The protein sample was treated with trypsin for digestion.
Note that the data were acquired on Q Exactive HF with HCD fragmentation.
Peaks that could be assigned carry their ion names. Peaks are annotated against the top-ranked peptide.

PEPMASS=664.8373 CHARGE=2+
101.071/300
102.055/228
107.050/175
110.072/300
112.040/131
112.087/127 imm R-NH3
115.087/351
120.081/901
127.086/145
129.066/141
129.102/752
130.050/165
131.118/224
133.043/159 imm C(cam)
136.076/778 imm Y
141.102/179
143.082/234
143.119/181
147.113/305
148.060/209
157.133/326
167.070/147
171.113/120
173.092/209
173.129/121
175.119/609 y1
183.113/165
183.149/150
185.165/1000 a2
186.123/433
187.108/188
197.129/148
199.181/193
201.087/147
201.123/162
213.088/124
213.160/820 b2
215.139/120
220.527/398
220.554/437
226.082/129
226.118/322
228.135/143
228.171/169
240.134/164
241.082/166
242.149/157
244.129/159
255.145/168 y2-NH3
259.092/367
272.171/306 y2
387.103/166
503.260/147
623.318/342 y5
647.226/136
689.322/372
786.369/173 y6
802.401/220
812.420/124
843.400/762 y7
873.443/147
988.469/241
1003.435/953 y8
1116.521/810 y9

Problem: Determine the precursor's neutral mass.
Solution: By the relation M = (m/z − 1.00728) × 2, M is 1327.660 Da.

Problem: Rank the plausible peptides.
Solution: VIIC[Carbamidomethyl]GYTSYPR
Posterior probability: 99%
Competing matches: none

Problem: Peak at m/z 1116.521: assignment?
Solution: The peak at m/z 1116.521 comes from y9, that is, the last 9 residues (ICGYTSYPR), charge 1+.

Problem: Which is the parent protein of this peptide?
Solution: Serine hydroxymethyltransferase (SHMT, Q8I566), residues 177 to 187.

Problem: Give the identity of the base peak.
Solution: The ion observed at m/z 185.165 is a2. It represents the first 2 residues (VI), charge 1+, minus CO.

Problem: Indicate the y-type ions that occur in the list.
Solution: y1, y2, y5, y6, y7, y8 and y9.